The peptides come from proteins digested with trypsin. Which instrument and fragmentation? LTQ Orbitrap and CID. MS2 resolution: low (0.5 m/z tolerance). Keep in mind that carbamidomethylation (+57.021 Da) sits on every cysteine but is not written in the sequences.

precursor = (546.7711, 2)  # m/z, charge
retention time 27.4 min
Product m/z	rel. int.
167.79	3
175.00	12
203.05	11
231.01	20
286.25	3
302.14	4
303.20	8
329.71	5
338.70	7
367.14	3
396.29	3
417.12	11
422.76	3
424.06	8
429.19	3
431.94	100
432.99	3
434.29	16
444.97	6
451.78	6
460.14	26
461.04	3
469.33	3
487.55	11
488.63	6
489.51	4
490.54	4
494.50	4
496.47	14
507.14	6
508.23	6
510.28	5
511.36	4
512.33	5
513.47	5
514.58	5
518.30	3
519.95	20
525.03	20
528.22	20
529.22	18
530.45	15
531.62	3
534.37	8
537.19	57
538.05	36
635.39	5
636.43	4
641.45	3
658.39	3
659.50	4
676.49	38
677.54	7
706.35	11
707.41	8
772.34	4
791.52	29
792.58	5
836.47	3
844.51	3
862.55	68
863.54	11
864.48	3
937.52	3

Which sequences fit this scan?
1. TEADELMKR (confidence 99%)

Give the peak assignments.
175.00 is y1; 203.05 is a2; 231.01 is b2; 286.25 is y2-NH3; 302.14 is b3; 303.20 is y2; 417.12 is b4; 431.94 is y7(2+); 434.29 is y3; 496.47 is y8(2+); 528.22 is b5-H2O; 658.39 is y5-H2O; 676.49 is y5; 677.54 is y5 13C; 772.34 is b7-H2O; 791.52 is y6; 792.58 is y6 13C; 844.51 is y7-H2O; 862.55 is y7; 863.54 is y7 13C

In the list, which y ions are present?
y1, y2, y3, y5, y6, y7 and y8.

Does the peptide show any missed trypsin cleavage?
1: after K8.